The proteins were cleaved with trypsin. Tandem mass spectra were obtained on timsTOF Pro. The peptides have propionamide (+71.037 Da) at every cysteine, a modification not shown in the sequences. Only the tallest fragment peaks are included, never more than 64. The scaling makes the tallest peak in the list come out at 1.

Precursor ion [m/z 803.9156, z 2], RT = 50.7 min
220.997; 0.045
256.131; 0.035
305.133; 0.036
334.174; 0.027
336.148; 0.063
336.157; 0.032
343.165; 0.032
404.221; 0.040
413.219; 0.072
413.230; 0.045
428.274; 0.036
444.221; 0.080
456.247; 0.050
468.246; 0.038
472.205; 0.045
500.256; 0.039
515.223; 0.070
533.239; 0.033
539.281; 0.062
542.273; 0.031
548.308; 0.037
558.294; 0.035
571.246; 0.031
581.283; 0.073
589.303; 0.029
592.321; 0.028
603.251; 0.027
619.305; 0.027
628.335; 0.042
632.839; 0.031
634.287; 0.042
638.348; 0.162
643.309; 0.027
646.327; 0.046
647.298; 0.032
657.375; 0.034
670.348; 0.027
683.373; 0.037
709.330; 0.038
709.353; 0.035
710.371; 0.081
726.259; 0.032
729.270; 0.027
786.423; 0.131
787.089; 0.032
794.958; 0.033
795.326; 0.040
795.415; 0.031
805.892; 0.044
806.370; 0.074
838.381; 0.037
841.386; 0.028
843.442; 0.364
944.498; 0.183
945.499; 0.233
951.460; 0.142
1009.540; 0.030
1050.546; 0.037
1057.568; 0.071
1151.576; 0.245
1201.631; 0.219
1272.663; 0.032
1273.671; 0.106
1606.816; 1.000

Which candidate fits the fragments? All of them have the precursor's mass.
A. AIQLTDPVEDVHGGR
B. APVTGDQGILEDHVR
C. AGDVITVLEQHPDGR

C, that is, AGDVITVLEQHPDGR.

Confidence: confident, 99%
Interpreted peaks:
y4 444.221
y5 581.283
y6 709.330
y7 838.381
y8 951.460
y9 1050.546
y10 1151.576
y11 2+ 632.839
b4 343.165
b5 456.247
b6-H2O 539.281
b7-H2O 638.348
b10-NH3 1009.540
precursor-NH3 2+ 795.415
precursor 1606.816